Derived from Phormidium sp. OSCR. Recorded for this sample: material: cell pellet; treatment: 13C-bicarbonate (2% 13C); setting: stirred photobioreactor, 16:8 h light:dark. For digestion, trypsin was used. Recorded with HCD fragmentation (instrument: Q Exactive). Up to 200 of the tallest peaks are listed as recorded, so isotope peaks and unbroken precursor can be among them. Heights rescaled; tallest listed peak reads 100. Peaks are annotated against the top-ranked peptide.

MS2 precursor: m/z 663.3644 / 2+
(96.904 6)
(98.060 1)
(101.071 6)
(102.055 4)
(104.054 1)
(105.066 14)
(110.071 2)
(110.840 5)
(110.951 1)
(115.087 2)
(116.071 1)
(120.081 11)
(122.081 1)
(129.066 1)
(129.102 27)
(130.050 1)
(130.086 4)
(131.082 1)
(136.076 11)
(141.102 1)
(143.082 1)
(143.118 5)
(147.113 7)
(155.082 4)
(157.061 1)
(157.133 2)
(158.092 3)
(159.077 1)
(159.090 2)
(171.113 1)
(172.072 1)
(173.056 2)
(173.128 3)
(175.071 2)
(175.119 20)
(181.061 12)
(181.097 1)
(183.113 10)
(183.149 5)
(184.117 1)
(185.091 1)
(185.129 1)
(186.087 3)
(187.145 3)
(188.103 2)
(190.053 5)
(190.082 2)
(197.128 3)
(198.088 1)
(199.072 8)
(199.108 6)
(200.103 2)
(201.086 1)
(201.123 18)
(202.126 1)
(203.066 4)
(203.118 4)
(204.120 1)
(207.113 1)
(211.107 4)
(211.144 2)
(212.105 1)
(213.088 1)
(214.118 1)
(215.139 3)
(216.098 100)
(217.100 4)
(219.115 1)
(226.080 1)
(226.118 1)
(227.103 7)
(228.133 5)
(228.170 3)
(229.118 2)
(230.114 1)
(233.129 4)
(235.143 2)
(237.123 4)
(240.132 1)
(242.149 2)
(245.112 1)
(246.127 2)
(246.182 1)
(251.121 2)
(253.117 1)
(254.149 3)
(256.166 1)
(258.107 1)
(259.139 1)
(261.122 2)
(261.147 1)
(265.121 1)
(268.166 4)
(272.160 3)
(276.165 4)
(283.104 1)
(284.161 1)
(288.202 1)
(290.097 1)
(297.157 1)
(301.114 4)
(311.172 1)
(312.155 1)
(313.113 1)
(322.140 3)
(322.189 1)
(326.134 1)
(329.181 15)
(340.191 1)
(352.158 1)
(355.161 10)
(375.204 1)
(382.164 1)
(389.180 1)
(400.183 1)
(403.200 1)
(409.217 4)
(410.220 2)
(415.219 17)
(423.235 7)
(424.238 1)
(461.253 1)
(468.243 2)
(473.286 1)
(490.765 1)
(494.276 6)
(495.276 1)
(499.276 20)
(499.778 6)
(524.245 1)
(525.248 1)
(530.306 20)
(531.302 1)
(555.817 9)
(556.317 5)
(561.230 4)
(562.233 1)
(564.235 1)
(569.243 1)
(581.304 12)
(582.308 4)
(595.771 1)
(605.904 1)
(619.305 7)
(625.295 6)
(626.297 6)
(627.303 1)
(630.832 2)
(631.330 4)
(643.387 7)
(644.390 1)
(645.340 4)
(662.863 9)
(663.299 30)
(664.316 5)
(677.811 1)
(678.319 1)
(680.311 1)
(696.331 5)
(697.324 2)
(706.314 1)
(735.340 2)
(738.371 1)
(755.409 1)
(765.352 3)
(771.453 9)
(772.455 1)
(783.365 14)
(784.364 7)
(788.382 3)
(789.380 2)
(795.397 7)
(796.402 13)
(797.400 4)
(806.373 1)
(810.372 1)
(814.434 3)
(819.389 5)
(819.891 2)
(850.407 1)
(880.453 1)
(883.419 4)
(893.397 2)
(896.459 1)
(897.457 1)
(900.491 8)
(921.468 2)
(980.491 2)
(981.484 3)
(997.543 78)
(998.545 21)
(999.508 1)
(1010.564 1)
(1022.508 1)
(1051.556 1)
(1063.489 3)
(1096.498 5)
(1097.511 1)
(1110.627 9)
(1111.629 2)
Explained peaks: 216.10 -> b2, 997.54 -> y9, 998.55 -> y9 iso1, 175.12 -> y1, 499.28 -> y9^2+, 530.31 -> y5, 329.18 -> b3, 355.16 -> PEQ internal, 1110.63 -> y10, 771.45 -> y7, 555.82 -> y10^2+, 900.49 -> y8, 199.07 -> b2-NH3, 643.39 -> y6, 227.10 -> PE internal, 101.07 -> imm. Q, 499.78 -> y9^2+ iso1, 199.11 -> PE-CO internal, 183.15 -> LP-CO internal, 556.32 -> y10^2+ iso1, 143.12 -> LG-CO internal, 228.13 -> LGG internal, 217.10 -> b2 iso1, 102.06 -> imm. E, 186.09 -> GQ internal, 158.09 -> y1-NH3, 211.14 -> LP internal, 242.15 -> QL internal, 188.10 -> a2, 468.24 -> QLPE internal, 1111.63 -> y10 iso1, 490.77 -> y9-NH3^2+, 473.29 -> y4, 171.11 -> LG internal, 288.20 -> y2, 198.09 -> b2-H2O, 644.39 -> y6 iso1, 258.11 -> EQ internal, 772.46 -> y7 iso1, 312.16 -> b3-NH3, 311.17 -> b3-H2O, 230.11 -> EQ-CO internal
Match: SQLPEQLGGQIR (confidence 99%)
Chemical formula: C56H96N18O19
Calculated mass: 1324.7099 Da
Share of listed intensity explained: 44%
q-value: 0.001
Specificity: one end was not made by the enzyme
Order taken from the database: S1-Q2, G9-Q10